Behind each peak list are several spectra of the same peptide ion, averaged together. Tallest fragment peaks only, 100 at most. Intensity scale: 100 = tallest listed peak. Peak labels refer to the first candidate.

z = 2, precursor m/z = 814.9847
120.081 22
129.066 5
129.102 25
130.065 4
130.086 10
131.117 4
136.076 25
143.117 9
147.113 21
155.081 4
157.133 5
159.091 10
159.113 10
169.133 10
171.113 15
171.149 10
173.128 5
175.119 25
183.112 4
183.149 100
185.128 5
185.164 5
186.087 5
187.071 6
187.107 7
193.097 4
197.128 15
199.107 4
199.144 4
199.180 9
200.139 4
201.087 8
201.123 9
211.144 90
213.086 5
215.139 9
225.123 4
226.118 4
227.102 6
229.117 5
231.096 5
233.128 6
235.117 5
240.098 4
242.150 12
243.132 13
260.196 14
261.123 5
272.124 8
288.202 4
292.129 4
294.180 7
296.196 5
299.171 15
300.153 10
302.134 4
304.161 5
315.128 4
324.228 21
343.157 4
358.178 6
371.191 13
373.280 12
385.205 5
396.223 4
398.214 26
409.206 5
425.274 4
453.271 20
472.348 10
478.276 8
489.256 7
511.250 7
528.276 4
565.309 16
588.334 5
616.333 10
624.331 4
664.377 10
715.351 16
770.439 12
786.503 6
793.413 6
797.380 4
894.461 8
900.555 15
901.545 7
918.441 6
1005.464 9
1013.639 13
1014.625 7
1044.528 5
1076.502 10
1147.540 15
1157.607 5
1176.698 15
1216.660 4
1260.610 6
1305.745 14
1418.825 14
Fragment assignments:
147.113: y1+ +K
260.196: y2+ +L
373.280: y3+ +L
472.348: y4+ +V
786.503: y7+ +SNI
900.555: y8+ +N
1013.639: y9+ +L
1176.698: y10+ +Y
1305.745: y11+ +E
1418.825: y12+ +I
211.144: b2+ +PI
324.228: b3+ +I
453.271: b4+ +E
616.333: b5+ +Y
1044.528: b9+
1157.607: b10+ +I
129.102: y1-H2O+
130.086: y1-NH3+
183.149: a2+
425.274: a4+
588.334: a5+
136.076: imm Y
901.545: y8+ isotope
1014.625: y9+ isotope
Peptide matches:
* PIIEYLNSNIVLLK (very strong, 99%)
PTMs: none; Explained intensity: 44%; Protein match: Aconitate hydratase B (acnB, P36683); Protein's organism: Escherichia coli; Order taken from the database: P1-I2, S8-N9

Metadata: Source organism: Escherichia coli. Method used for fragmentation: HCD.